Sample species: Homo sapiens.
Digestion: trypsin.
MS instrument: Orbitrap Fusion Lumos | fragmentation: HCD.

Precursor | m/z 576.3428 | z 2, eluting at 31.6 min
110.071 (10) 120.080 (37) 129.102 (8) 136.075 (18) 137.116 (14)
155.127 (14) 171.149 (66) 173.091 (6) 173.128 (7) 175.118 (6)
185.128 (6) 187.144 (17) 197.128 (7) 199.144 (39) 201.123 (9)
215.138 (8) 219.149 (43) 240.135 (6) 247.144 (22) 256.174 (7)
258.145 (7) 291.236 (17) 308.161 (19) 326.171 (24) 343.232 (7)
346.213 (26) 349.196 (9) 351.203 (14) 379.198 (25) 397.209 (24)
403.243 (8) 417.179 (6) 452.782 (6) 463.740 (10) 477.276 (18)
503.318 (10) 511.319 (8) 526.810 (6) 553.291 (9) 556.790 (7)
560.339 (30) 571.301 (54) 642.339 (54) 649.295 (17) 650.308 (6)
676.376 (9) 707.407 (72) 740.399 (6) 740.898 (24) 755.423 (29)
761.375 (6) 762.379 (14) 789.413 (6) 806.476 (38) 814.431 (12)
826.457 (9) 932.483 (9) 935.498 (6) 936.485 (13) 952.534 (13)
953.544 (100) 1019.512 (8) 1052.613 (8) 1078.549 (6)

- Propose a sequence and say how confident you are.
  VVFVFGPDK(+8)K(+8)
Chance of being right: 0.99

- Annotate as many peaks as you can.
  y1+ 155.127, y2+ 291.236, y4+ 503.318, y5+ 560.339, y6+ 707.407, y7+ 806.476, y8+ 953.544, y8++ 477.276, y9+ 1052.613, y9++ 526.810, b2+ 199.144, b3+ 346.213, y1-H2O+ 137.116, a2+ 171.149, VF-CO internal 219.149, VF internal 247.144, PDK(+8) internal 349.196, FGPD internal 417.179, immonium F 120.080

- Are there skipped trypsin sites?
  None.

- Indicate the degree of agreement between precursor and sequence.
  m/z (calc) = 576.3433; error = -0.9 ppm.